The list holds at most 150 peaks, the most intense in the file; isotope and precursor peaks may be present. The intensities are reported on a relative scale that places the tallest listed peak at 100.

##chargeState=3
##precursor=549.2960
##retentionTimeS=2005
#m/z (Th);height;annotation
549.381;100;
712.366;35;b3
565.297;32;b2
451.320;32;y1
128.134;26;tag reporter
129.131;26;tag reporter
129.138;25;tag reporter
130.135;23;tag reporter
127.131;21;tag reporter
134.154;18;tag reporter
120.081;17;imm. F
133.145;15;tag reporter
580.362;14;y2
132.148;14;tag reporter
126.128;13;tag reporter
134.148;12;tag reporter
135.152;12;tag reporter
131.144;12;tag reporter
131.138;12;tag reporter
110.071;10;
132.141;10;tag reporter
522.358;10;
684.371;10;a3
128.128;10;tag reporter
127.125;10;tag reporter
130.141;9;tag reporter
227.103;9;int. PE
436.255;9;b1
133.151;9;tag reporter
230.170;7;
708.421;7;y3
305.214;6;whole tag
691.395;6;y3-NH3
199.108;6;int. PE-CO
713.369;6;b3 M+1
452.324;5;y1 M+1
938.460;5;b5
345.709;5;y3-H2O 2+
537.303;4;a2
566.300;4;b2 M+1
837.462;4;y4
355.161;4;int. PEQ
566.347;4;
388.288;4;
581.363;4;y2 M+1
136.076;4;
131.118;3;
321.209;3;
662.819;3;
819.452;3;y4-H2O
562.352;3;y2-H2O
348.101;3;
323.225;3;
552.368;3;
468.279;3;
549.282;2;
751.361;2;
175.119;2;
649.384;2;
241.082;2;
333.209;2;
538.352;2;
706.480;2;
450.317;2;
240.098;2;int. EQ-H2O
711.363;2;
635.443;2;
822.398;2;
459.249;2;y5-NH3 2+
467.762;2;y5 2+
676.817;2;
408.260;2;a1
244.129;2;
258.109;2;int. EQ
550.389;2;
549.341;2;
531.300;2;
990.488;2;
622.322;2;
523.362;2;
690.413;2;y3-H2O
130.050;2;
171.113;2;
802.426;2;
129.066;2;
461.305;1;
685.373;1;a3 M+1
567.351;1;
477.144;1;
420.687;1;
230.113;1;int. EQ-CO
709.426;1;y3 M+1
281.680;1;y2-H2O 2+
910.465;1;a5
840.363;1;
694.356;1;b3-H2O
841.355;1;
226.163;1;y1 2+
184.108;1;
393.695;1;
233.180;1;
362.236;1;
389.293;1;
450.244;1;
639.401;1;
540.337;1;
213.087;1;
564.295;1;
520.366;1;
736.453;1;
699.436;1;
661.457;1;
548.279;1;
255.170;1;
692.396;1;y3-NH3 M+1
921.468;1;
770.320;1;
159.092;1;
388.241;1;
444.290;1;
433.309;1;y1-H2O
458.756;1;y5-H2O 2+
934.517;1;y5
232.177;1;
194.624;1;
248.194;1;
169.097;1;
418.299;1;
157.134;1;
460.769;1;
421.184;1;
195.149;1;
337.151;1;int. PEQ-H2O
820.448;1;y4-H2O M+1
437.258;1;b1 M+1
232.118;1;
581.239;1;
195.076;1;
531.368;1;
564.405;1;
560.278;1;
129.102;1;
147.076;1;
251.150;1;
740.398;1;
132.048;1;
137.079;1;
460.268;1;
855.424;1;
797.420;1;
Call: [TMTpro]-MEFPEQEK[TMTpro]
Est. probability: 99%
Alternatives: none close
Precursor error: -1.0 ppm; Share of listed intensity explained: 67%; Bonds covered: 7 of 7; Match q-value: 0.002; Observed mass: 1644.866 Da; Stretches of unproven order: none

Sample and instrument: Sample: Mus musculus. Sample conditions: extract: streptavidin-enriched biotinylated proteins; fraction: fraction 4. Digestion of the proteins employed trypsin. Fragment ions were generated by HCD.